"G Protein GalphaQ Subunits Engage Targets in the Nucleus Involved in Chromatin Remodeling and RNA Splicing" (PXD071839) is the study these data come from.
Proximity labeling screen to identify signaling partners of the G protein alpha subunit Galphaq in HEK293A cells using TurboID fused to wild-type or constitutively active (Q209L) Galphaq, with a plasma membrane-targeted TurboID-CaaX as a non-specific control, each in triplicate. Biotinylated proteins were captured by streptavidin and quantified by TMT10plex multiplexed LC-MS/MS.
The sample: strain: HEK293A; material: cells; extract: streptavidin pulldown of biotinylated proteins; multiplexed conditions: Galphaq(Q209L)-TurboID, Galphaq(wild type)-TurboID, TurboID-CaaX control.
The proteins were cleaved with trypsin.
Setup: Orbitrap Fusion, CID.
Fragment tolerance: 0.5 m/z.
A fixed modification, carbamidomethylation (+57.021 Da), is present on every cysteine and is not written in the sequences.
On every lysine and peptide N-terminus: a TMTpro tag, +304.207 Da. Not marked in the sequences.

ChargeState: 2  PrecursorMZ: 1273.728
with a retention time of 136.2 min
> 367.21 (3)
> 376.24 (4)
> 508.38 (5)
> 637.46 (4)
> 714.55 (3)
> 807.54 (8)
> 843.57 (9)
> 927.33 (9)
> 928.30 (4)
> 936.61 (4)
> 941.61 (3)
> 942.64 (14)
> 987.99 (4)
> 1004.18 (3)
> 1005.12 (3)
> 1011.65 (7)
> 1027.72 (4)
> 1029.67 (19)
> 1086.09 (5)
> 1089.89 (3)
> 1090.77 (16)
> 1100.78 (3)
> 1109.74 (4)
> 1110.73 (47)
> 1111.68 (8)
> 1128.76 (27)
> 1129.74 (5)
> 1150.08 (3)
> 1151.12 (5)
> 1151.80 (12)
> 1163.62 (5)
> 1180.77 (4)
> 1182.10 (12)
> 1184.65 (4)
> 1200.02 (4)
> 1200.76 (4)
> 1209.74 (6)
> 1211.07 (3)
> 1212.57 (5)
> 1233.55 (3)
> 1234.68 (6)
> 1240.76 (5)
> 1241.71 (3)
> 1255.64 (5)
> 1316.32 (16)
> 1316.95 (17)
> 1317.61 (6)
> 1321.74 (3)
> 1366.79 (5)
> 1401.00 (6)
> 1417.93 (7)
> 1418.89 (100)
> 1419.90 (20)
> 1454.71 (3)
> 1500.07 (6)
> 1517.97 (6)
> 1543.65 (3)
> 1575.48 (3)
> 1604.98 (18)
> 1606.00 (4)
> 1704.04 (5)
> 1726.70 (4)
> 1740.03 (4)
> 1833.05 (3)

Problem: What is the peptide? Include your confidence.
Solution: APQLEVSVPSANIEGLEGK
Estimated probability: 99%
Runners-up: none close

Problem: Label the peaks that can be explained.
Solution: y2 (508.38) | y3 (637.46) | y5 (807.54) | y6 (936.61) | y8 (1163.62) | y9 (1234.68) | y10 (1321.74) | y11 (1418.89) | y12 (1517.97) | y13 (1604.98) | y14 (1704.04) | y15 (1833.05) | y18 2+ (1086.09) | b1 (376.24) | b4 (714.55) | b5 (843.57) | b6 (942.64) | b7 (1029.67) | b8 (1128.76) | b14 (1740.03) | b7-H2O (1011.65) | b8-H2O (1110.73) | b11-NH3 (1366.79) | a8 (1100.78) | b8 isotope (1129.74) | y11 isotope (1419.90) | y13 isotope (1606.00)